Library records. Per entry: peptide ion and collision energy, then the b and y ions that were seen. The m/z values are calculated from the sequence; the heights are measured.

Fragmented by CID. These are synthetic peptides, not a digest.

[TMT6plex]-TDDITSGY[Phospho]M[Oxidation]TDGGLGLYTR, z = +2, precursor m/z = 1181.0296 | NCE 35
439.230 4 y3
446.245 16 b2
552.314 4 y4
561.272 38 b3
609.336 7 y5
674.356 12 b4
721.805 1 y12(2+)
722.420 4 y6
750.315 1 y13(2+)
775.404 10 b5
779.441 7 y7
793.831 2 y14(2+)
836.462 100 y8
844.355 4 y15(2+)
862.436 6 b6
900.897 1 y16(2+)
919.457 5 b7
951.489 7 y9
958.411 2 y17(2+)
1015.924 1 y18(2+)
1052.537 6 y10
1162.487 16 b8
1199.573 4 y11
1309.522 3 b9
1410.570 2 b10
1442.602 3 y12
1499.624 4 y13
1525.597 35 b11
1582.618 1 b12
1586.656 5 y14
1639.640 2 b13
1687.703 6 y15
1752.724 3 b14
1800.787 8 y16
1809.745 2 b15
1915.814 4 y17
1922.829 2 b16

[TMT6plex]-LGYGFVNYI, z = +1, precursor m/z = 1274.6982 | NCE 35
400.276 5 b2
563.339 19 b3
620.361 25 b4
767.429 68 b5
866.497 68 b6
932.451 5 y8
980.540 87 b7
1143.604 100 b8

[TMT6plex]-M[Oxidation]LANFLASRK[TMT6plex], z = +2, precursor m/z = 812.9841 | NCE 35
376.276 40 y1
377.206 5 b1
675.370 100 b4
803.530 35 y5
950.598 95 y6
1248.763 5 y9
1249.693 35 b9

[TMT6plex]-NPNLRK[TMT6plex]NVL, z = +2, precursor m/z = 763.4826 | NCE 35
344.213 67 b1
591.880 100 y8(2+)
648.401 67 b7(2+)
697.935 100 b8(2+)
702.471 33 y4
1182.752 100 y8

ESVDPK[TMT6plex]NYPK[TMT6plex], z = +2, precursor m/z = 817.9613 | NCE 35
376.276 2 y1
473.328 4 y2
602.876 100 y6(2+)
636.392 1 y3
660.390 3 y7(2+)
750.435 1 y4
753.440 4 y9(2+)
1162.594 2 b8
1259.647 1 b9

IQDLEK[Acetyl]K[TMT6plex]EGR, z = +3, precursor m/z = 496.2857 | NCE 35
232.140 2 y2
242.150 8 b2
357.177 3 b3
359.724 3 y4(2+)
361.183 1 y3
444.777 6 y5(2+)
470.261 2 b4
509.298 4 y6(2+)
563.837 1 b7(2+)
565.840 10 y7(2+)
623.354 100 y8(2+)
628.358 2 b8(2+)
656.869 2 b9(2+)
687.383 17 y9(2+)

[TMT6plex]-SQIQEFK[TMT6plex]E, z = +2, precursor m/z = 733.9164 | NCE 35
317.202 36 b1
445.261 69 b2
505.318 50 y2
558.345 58 b3
575.819 8 y7(2+)
652.387 100 y3
686.403 47 b4
781.429 36 y4
815.446 69 b5
909.488 42 y5
962.514 17 b6
1022.572 31 y6
1150.631 8 y7

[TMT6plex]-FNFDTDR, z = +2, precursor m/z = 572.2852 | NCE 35
175.119 19 y1
377.239 7 b1
391.194 68 y3
491.282 9 b2
506.221 8 y4
638.350 7 b3
653.289 4 y5
753.377 100 b4
767.332 7 y6
854.425 5 b5
969.452 51 b6

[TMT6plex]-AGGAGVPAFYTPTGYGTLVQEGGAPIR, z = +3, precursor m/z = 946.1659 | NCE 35
301.207 2 b1
358.229 4 b2
385.256 46 y3
414.222 6 y8(2+)
415.250 4 b3
456.293 17 y4
463.756 4 y9(2+)
486.287 6 b4
513.314 15 y5
520.298 4 y10(2+)
543.309 19 b5
570.336 25 y6
599.333 6 y12(2+)
642.377 100 b6
680.865 4 y13(2+)
699.378 23 y7
709.375 10 y14(2+)
739.430 12 b7
808.426 62 y16(2+)
810.467 35 b8
827.437 54 y8
858.949 27 y17(2+)
926.505 52 y9
957.536 21 b9
1014.015 13 y19(2+)
1039.589 17 y10
1049.534 12 y20(2+)
1098.060 8 y21(2+)
1120.599 46 b10
1140.637 12 y11
1147.594 10 y22(2+)
1197.659 29 y12
1211.624 4 y24(2+)
1221.646 79 b11
1240.134 6 y25(2+)
1268.645 4 y26(2+)
1360.722 8 y13
1417.743 8 y14
1419.747 13 b13
1476.768 6 b14
1518.791 4 y15
1615.844 13 y16
1639.832 6 b15
1716.891 6 y17
1910.985 4 b18

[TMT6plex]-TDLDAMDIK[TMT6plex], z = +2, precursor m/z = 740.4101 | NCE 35
331.218 7 b1
376.276 36 y1
446.245 50 b2
489.360 99 y2
559.329 11 b3
575.305 2 y8(2+)
604.387 17 y3
674.356 93 b4
735.427 3 y4
745.393 6 b5
806.464 82 y5
876.433 14 b6
921.491 17 y6
991.460 100 b7
1034.575 46 y7
1104.544 29 b8
1149.602 10 y8